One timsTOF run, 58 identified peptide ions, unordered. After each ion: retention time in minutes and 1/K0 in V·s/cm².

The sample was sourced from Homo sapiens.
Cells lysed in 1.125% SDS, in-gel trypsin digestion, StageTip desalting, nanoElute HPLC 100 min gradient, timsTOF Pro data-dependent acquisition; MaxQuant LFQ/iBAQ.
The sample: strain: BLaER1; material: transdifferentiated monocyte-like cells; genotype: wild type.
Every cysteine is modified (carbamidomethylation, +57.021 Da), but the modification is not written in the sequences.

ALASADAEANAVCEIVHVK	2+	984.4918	66.8	1.283
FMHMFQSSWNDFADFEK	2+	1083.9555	82.1	1.210
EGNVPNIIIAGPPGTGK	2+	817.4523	62.3	1.041
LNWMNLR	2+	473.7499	59.6	0.815
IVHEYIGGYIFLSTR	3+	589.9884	70.6	0.828
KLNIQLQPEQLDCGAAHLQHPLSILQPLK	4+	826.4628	77.5	1.011
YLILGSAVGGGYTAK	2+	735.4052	63.0	1.009
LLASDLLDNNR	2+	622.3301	57.8	0.927
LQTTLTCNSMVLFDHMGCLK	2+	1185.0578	78.0	1.306
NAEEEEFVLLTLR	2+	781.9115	82.2	1.070
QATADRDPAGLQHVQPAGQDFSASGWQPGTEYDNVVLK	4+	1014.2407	69.8	0.958
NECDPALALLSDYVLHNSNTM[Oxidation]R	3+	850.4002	86.7	1.008
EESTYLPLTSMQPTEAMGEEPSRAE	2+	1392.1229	74.5	1.336
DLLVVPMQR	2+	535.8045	63.5	0.859
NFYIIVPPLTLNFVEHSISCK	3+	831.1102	91.7	0.958
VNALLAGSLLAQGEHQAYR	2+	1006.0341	67.8	1.256
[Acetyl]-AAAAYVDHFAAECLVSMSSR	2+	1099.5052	88.5	1.323
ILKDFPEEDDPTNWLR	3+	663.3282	74.1	0.848
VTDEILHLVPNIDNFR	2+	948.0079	82.6	1.151
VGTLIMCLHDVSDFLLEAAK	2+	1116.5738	93.5	1.321
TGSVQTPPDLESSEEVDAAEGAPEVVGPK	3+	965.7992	65.4	1.098
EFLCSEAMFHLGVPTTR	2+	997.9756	76.3	1.153
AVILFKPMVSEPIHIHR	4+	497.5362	60.9	0.781
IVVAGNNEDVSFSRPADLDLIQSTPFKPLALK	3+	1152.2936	83.8	1.165
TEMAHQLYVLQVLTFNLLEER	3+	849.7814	95.0	0.935
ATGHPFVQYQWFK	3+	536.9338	60.6	0.784
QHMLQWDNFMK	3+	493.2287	63.0	0.743
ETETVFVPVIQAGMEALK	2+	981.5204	89.3	1.178
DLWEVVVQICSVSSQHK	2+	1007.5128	88.5	1.245
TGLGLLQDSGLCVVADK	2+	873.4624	77.1	1.114
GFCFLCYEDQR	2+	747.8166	68.0	0.988
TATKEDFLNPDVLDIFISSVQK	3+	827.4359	91.2	0.945
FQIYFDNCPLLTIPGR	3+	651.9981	88.0	0.849
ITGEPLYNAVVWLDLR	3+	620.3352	90.2	0.875
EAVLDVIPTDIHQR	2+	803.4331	61.0	1.069
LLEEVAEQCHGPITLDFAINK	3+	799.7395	77.3	0.918
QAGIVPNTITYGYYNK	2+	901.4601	61.3	1.099
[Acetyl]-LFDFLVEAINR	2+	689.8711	95.4	1.008
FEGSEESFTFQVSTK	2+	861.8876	61.5	1.056
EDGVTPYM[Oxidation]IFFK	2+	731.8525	78.7	0.982
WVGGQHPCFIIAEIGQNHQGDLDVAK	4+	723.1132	70.8	0.978
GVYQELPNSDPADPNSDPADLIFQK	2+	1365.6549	80.1	1.362
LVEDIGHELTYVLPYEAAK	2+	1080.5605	79.4	1.272
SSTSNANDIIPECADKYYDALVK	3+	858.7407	75.4	0.946
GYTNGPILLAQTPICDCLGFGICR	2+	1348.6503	87.8	1.349
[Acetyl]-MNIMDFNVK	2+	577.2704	85.4	0.895
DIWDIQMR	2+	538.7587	70.8	0.845
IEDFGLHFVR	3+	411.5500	62.2	0.769
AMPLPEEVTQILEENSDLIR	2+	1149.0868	93.7	1.270
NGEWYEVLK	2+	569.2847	63.0	0.872
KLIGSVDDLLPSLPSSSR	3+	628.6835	75.2	0.809
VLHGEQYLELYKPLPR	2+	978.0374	56.7	1.180
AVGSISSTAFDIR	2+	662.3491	57.1	0.956
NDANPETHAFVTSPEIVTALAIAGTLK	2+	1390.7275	89.5	1.455
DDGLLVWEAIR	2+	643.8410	84.2	0.938
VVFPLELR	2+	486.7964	71.1	0.828
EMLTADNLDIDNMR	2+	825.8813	67.2	1.057
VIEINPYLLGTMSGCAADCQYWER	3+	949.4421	87.1	1.182